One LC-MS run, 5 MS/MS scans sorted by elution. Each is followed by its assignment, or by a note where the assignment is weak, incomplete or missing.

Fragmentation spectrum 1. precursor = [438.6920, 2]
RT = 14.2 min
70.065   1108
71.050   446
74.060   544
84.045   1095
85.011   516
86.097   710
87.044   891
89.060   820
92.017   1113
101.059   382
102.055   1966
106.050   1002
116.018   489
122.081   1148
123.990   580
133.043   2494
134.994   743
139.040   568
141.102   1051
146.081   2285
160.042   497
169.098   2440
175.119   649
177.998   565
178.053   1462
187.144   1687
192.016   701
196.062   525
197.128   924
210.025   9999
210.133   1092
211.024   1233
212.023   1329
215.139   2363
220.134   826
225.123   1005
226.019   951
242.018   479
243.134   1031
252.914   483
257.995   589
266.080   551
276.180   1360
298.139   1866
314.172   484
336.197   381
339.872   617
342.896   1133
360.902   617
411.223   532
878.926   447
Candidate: (ac)-SLAPAEC(cam)S [75%]
Fragment ions: 106.05 [y1], 266.08 [y2], 243.13 [b2], 314.17 [b3], 411.22 [b4], 225.12 [b2-H2O], 102.06 [a1], 215.14 [a2], 70.07 [Imm-P], 84.05 [Imm-E-H2O], 86.10 [Imm-L/I], 133.04 [Imm-C(cam)]

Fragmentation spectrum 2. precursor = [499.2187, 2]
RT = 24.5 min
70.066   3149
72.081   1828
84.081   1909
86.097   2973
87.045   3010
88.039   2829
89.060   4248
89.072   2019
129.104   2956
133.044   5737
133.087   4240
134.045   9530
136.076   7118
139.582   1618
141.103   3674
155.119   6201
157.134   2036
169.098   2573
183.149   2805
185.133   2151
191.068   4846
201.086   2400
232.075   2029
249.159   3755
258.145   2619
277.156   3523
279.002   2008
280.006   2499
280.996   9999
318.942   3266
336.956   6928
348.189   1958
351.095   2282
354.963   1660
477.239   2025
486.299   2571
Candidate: YLAEVAC(cam)GD [99%]
Precursor error: +0.6 ppm | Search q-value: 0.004 | Peptide ends: one end was not made by the enzyme | Order not shown by the fragments: Y1-L2, V5-A6
Fragment ions: 134.05 [y1], 191.07 [y2], 351.10 [y3], 277.16 [b2], 348.19 [b3], 477.24 [b4], 249.16 [a2], 72.08 [Imm-V], 86.10 [Imm-L/I], 88.04 [Imm-D], 133.04 [Imm-C(cam)], 136.08 [Imm-Y]

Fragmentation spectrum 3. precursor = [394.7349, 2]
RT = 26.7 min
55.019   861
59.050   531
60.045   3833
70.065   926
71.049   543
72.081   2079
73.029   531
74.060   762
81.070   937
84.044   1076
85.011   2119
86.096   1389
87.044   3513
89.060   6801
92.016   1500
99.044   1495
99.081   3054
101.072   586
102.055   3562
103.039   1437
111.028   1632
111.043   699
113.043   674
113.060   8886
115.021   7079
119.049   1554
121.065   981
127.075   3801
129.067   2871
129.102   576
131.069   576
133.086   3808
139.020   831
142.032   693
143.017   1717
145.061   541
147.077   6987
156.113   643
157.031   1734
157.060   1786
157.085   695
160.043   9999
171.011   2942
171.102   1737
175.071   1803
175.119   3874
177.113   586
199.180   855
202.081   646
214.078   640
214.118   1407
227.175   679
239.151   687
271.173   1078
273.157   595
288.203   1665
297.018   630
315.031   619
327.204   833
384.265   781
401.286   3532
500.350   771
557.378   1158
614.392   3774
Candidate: SSGGVLLR [99%]
Precursor error: +0.1 ppm | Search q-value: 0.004 | Peptide ends: one end was not made by the enzyme | Order not shown by the fragments: none
Fragment ions: 175.12 [y1], 288.20 [y2], 401.29 [y3], 500.35 [y4], 557.38 [y5], 614.39 [y6], 175.07 [b2], 271.17 [y2-NH3], 384.27 [y3-NH3], 157.06 [b2-H2O], 60.05 [a1], 147.08 [a2], 202.08 [internal SGG], 214.12 [internal GGV], 327.20 [internal GGVL], 72.08 [Imm-V], 86.10 [Imm-L/I]

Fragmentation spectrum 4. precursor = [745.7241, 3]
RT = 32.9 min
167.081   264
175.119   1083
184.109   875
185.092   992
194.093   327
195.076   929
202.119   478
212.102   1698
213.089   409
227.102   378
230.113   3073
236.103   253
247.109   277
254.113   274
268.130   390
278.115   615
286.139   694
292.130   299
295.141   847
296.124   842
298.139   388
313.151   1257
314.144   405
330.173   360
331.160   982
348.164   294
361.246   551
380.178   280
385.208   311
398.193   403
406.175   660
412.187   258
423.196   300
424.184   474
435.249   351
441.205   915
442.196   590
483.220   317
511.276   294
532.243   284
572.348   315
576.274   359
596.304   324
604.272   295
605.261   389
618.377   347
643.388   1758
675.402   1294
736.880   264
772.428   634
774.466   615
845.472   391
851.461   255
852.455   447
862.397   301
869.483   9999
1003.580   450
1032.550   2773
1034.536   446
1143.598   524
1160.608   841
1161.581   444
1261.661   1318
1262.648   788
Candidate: ADVVM(ox)TQTPSSVSAAVGGTVTIK [40%]
Fragment ions: 361.25 [y3], 618.38 [y6], 675.40 [y7], 774.47 [y8], 1003.58 [y11], 852.46 [y18²⁺], 286.14 [b3], 385.21 [b4], 532.24 [b5], 862.40 [b8], 268.13 [b3-H2O]

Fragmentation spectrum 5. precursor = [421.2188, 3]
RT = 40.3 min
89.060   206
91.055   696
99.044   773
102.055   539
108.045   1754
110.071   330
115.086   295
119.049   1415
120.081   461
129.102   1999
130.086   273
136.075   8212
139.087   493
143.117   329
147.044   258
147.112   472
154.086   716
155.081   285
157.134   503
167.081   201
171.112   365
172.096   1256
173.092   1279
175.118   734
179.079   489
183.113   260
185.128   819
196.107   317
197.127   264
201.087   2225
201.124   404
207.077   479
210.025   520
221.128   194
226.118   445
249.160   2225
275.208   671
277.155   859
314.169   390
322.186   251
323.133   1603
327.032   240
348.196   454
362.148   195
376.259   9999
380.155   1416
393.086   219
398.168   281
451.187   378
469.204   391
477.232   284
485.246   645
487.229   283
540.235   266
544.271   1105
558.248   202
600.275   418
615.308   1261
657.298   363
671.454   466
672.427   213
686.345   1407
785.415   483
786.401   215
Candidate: YLAEVAAGDD(-h2o)KK [45%]; else YLAEVAAGD(-h2o)DKK [45%]
Localization is not certain.
Fragment ions, assuming the first: 147.11 [y1], 275.21 [y2], 544.27 [y5], 615.31 [y6], 686.35 [y7], 785.42 [y8], 277.16 [b2], 348.20 [b3], 477.23 [b4], 129.10 [y1-H2O], 130.09 [y1-NH3], 249.16 [a2], 314.17 [internal LAE], 398.17 [internal GDD(-h2o)K], 102.06 [Imm-E], 136.08 [Imm-Y]

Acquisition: The analysed material came from Mus musculus. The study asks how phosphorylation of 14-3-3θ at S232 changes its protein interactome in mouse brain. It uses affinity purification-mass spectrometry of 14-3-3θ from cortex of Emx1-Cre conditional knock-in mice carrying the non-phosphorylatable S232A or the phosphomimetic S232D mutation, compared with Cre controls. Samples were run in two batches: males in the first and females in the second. Sample details: material: cerebral cortex; genotype: 14-3-3θ S232D knock-in; sex: female; time: 3 months of age; extract: anti-14-3-3θ immunoprecipitation. Enzyme used for proteolysis: trypsin. Instrument used: LTQ Orbitrap Velos. Fragmentation used: HCD.